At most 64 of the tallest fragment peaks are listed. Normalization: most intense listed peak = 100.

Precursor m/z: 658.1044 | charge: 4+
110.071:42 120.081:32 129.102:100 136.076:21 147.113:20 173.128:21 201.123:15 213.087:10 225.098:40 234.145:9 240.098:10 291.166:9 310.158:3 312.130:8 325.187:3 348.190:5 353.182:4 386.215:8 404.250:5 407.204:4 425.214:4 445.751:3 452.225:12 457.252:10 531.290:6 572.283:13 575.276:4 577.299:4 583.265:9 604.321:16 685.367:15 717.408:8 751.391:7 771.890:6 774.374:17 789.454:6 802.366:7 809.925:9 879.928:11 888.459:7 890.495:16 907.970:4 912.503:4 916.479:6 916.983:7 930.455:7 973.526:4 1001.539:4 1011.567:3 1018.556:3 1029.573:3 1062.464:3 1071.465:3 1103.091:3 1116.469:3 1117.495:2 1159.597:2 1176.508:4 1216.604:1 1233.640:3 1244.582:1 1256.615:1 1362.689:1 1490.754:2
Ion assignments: y1 +K (147.113), y3 +SG (291.166), y4 +L (404.250), y7 +EQK (789.454), y8 +T (890.495), y8(2+) (445.751), y9 +Q (1018.556), y11 +NT (1233.640), y12 +E (1362.689), y13 +Q (1490.754), y14(2+) +K (809.925), y16(2+) +NV (916.479), y18(2+) +LI (1029.573), y19(2+) +F (1103.091), b2 +SH (225.098), b3 +S (312.130), b4 +I (425.214), b5 +F (572.283), b6 +L (685.367), b8 +IN (912.503), b9 +V (1011.567), y1-H2O (129.102), y16-NH3(2+) (907.970), b4-H2O (407.204), int. SI-CO (173.128), int. SI (201.123), int. SIF (348.190), imm. H (110.071), imm. F (120.081), y16(2+) M+1 (916.983)
Assignment: SHSIFLINVKQENTQTEQKLSGK
Confidence: 0.99
Molecular formula: C114H189N33O38
Theoretical neutral mass: 2628.3871 Da
Order not shown by the fragments: S1-H2, N13-T14, E17-K19, S21-G22

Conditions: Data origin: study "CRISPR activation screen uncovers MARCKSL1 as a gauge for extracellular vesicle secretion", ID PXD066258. The sample was obtained from Homo sapiens. TurboID streptavidin pull-down gel bands; reduction, alkylation, in-gel trypsin digestion. Digestion protease: trypsin. Peptides were fragmented with HCD.